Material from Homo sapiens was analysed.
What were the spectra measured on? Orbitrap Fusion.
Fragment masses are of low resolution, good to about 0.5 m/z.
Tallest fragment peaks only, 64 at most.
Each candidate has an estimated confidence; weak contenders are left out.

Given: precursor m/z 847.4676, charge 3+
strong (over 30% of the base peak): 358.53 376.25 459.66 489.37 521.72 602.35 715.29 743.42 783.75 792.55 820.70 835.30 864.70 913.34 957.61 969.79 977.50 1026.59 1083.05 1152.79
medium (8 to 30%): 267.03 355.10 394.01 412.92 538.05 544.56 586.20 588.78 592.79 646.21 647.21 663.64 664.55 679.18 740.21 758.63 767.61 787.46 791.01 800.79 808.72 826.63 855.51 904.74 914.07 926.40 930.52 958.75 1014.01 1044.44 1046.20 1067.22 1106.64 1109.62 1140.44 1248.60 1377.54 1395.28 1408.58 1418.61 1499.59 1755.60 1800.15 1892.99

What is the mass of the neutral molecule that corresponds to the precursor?
2539.381 Da, which is the difference m/z − 1.00728 multiplied by 3.

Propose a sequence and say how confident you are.
(tmt)-FRNS(ph)VEGLNQEIEIIIK(tmt)
How sure: high, 99%

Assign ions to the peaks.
[(376.25, "y1"), (489.37, "y2"), (602.35, "y3"), (715.29, "y4"), (957.61, "y6"), (267.03, "b2²⁺"), (521.72, "b6²⁺"), (663.64, "b9²⁺"), (792.55, "b11²⁺"), (969.79, "b14²⁺"), (1026.59, "b15²⁺"), (743.42, "b11-H3PO4²⁺"), (977.50, "b15-H3PO4²⁺"), (358.53, "b4-H3PO4²⁺ or y4²⁺"), (913.34, "b5 or b13²⁺"), (1083.05, "b16²⁺ or y16²⁺"), (958.75, "y6+i")]

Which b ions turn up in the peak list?
b2, b6, b9, b11, b14 and b15.

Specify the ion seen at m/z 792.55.
At m/z 792.55: b11²⁺, corresponding to the first 11 residues (FRNSVEGLNQE), charge 2+.

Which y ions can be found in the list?
y1, y2, y3, y4 and y6.

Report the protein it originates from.
Protein FAM117B (FAM117B, Q6P1L5), residues 342 to 358.